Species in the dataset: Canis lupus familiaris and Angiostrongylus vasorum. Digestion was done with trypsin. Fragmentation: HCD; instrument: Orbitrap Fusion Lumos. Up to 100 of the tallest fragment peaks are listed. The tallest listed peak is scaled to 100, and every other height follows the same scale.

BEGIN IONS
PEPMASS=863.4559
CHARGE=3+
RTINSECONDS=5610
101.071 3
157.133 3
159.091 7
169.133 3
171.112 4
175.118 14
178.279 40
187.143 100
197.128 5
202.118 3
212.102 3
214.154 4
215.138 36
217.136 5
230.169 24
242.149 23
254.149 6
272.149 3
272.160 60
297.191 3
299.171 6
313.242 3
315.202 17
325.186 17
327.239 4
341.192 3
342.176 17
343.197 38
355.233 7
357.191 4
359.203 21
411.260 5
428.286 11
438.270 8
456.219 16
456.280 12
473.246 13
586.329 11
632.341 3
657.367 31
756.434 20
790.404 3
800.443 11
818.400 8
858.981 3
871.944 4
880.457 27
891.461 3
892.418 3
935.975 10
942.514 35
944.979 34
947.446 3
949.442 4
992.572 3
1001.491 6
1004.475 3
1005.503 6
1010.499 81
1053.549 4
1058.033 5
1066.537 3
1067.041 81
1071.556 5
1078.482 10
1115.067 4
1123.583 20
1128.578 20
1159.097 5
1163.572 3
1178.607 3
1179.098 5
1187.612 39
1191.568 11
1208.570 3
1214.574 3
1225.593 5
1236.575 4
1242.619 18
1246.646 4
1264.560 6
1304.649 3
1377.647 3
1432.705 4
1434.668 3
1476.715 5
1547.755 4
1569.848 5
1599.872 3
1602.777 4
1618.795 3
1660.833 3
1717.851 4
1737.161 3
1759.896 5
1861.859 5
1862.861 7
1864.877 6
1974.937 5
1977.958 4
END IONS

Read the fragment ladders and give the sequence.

The precursor's neutral mass is 2587.346 Da, given m/z 863.4559 and charge 3+.

y ions, from the C-terminus, starting at water plus a proton (19.018):
y1 175.118: +156.100 = R
y3 359.203: +184.085 = tentatively P + S, order unknown
y4 473.246: +114.043 = N
y5 586.329: +113.083 = L/I
y6 657.367: +71.038 = A
y7 756.434: +99.067 = V
y8 942.514: +186.080 = W
y9 1071.556: +129.042 = E
y10 1128.578: +57.022 = G
y11 1242.619: +114.041 = N
y12 1599.872: +357.253 = K(+229.16)
y13 1759.896: +160.024 = C(+57.02)
Last y ion to MH+: 828.46 = an unassigned stretch

Beginning at a proton (1.007), read the b ions from the N-terminus:
b2 215.138: +214.131 = tentatively L/I + T, order unknown
b3 272.160: +57.022 = G
b4 343.197: +71.037 = A
b5 456.280: +113.083 = L/I

Joining the ladders at b 456.280 and y 1759.896: 373.18 = an unassigned stretch

That gives {214.131}GAL{373.18}C[Carbamidomethyl]K[TMT6plex]NGEWVALN{184.085}R; these steps do not settle the rest. Leu and Ile weigh the same, so both are written L.

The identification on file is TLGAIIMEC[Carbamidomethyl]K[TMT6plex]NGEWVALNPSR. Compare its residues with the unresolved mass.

TL weighs 214.132, for the gap of 214.131.
IME weighs 373.167, for the gap of 373.18.
PS weighs 184.085, for the gap of 184.085.
Peptide mass: 2587.345 Da (calculated).

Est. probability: 0.99
Marked peaks:
mz,ion
159.091,W immonium
171.112,int(LG)
175.118,y(1)
187.143,a(2)
197.128,b(2)-18
212.102,int(NP)
215.138,b(2)
230.169,tag ion
242.149,int(LGA)
254.149,b(3)-18
272.160,b(3)
299.171,int(ALN)
315.202,a(4)
325.186,b(4)-18
341.192,y(3)-18
342.176,y(3)-17
343.197,b(4)
355.233,int(LGAI)
357.191,int(WVA)
359.203,y(3)
428.286,a(5)
438.270,b(5)-18
456.219,y(4)-17
456.280,b(5)
473.246,y(4)
586.329,y(5)
632.341,int(C[Carbamidomethyl]K[TMT6plex]N)
657.367,y(6)
756.434,y(7)
800.443,y(12)(2+)
871.944,y(13)-17(2+)
880.457,y(13)(2+)
935.975,y(14)-18(2+)
942.514,y(8)
944.979,y(14)(2+)
1001.491,y(15)-18(2+)
1010.499,y(15)(2+)
1053.549,y(9)-18
1058.033,y(16)-18(2+)
1067.041,y(16)(2+)
1071.556,y(9)
1115.067,y(17)-17(2+)
1123.583,y(17)(2+)
1128.578,y(10)
1159.097,y(18)(2+)
1178.607,y(19)-18(2+)
1179.098,y(19)-17(2+)
1187.612,y(19)(2+)
1225.593,y(11)-17
1242.619,y(11)
1599.872,y(12)
1759.896,y(13)